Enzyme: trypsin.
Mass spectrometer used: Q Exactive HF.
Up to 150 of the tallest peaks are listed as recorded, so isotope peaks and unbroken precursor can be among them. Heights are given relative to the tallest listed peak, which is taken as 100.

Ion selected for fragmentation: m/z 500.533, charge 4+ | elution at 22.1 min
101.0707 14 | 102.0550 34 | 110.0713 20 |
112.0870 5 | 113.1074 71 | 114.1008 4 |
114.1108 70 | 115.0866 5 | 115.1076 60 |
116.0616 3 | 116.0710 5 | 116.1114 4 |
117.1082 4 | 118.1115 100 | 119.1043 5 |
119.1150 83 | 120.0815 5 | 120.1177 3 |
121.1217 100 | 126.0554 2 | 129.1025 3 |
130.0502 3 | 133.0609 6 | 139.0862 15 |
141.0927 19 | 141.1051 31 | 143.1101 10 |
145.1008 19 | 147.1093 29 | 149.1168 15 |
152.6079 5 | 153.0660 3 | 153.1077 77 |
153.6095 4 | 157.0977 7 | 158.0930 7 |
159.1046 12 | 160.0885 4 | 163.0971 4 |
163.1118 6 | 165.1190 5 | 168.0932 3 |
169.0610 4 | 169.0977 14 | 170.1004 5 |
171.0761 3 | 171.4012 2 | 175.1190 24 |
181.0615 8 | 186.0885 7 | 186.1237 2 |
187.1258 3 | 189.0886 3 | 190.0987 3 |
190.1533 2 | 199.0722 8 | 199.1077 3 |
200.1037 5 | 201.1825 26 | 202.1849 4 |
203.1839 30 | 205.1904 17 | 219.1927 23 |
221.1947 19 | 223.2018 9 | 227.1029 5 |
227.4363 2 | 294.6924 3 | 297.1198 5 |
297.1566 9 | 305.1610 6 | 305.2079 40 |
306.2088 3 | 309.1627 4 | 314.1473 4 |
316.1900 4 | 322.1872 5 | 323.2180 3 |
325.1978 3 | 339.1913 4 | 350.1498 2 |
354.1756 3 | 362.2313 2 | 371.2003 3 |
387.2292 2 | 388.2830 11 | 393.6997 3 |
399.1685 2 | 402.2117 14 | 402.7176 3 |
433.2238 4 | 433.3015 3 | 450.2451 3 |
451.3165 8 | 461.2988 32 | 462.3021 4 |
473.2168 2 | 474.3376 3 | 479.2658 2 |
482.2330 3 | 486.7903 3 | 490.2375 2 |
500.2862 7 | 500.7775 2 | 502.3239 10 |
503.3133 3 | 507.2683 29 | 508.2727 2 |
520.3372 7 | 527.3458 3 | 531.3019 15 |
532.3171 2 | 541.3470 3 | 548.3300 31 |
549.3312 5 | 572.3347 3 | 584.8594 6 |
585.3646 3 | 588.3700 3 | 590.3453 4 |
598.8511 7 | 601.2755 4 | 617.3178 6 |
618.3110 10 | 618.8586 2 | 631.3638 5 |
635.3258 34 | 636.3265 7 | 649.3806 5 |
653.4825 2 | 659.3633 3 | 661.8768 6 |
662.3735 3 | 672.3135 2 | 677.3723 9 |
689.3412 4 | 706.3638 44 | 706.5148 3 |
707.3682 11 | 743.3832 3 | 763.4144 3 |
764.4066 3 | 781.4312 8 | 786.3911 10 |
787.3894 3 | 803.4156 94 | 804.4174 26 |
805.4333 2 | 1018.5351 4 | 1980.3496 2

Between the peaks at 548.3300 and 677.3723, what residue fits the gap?
Subtraction gives 129.0423, which matches the residue mass of glutamate (E) (129.0426).

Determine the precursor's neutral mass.
First m/z − 1.00728, then × 4: 1998.103 Da.

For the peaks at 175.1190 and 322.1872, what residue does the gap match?
The match is phenylalanine (F): gap 147.0682, residue mass 147.0684.

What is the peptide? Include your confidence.
1. DK[iTRAQ8plex]ESK[iTRAQ8plex]PAQGQFR: high

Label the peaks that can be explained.
101.0707 imm(Q)
102.0550 imm(E)
112.0870 imm(R-NH3)
113.1074 reporter
114.1108 reporter
115.1076 reporter
116.1114 reporter
117.1082 reporter
118.1115 reporter
119.1043 reporter
119.1150 reporter
120.1177 reporter
121.1217 reporter
158.0930 y1-NH3
175.1190 y1
297.1566 int PAQ
305.1610 y2-NH3
314.1473 int QGQ
322.1872 y2
339.1913 b3 2+
354.1756 int PAQG
393.6997 y7-NH3 2+
402.2117 y7 2+
402.7176 y7 2+ M+1
433.2238 y3-NH3
450.2451 y3
482.2330 int PAQGQ
490.2375 y4-NH3
507.2683 y4
508.2727 y4 M+1
520.3372 a2
531.3019 b2-NH3
548.3300 b2
549.3312 b2 M+1
590.3453 b5-NH3 2+
598.8511 b5 2+
635.3258 y5
636.3265 y5 M+1
649.3806 a3
659.3633 b3-H2O
661.8768 y9 2+
662.3735 y9 2+ M+1
677.3723 b3
689.3412 y6-NH3
706.3638 y6
707.3682 y6 M+1
764.4066 b4
786.3911 y7-NH3
787.3894 y7-NH3 M+1
803.4156 y7
804.4174 y7 M+1